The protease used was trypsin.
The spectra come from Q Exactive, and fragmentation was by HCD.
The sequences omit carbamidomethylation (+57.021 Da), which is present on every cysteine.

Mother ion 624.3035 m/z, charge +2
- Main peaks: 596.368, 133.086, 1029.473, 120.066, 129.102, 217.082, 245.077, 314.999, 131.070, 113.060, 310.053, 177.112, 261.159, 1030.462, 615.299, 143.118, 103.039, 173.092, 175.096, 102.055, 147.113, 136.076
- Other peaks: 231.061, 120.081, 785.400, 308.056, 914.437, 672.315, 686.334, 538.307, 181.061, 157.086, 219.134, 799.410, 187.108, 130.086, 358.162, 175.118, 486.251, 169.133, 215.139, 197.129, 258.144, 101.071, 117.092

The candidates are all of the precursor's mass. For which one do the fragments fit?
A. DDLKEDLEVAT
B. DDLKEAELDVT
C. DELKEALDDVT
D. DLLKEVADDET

Choice C, DELKEALDDVT.

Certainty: firm
Annotation: 102.06 y1-18; 120.07 y1; 217.08 a2; 219.13 y2; 245.08 b2; 358.16 b3; 486.25 b4; 615.30 b5; 686.33 b6; 799.41 b7; 914.44 b8; 1029.47 b9